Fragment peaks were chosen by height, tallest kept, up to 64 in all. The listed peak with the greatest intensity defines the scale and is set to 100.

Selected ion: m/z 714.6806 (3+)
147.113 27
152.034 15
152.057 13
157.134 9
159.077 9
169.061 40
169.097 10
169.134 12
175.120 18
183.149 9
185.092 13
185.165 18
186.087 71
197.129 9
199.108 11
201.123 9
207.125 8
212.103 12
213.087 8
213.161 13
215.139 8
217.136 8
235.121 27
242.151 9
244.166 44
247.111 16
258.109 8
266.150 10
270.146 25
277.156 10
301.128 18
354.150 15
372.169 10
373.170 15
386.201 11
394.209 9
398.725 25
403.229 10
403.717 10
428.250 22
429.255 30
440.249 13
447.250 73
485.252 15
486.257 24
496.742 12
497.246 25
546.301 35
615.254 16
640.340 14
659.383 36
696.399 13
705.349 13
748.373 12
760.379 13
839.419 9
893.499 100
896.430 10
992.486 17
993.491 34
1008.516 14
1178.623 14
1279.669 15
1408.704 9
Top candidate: GQFDGTQETGLDPHLVNGTR - confident
PTMs: none | Elemental formula: C90H140N28O33 | Precursor error: +2.9 ppm | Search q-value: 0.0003 | Protein match: Putative thiosulfate sulfurtransferase mpst-1 (mpst-1, O17730) | Organism: Caenorhabditis elegans | Observed mass: 2141.020 Da | Residues the ladder does not order: G1-Q2, F3-Q7, G10-L11, V16-T19
Fragment matches: 893.499 (y8+) | 447.250 (y8++) | 186.087 (b2+) | 169.061 (b2-NH3+) | 659.383 (y6+) | 546.301 (y5+) | 398.725 (y7++) | 175.120 (y1+) | 185.165 (int LV-CO) | 1279.669 (y12+) | 1178.623 (y11+) | 1008.516 (y9+) | 640.340 (y12++) | 760.379 (y14-NH3++) | 185.092 (int DP-CO) | 213.161 (int LV) | 896.430 (b17-H2O++) | 159.077 (int GT) | 839.419 (y16-NH3++) | 1408.704 (y13+) | 213.087 (int DP) | 258.109 (int QE)

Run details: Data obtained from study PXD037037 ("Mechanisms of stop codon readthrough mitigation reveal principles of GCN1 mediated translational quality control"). The study covers Caenorhabditis elegans and Homo sapiens. The peptides come from proteins digested with trypsin. The spectra come from Q Exactive HF, and fragmentation was by HCD.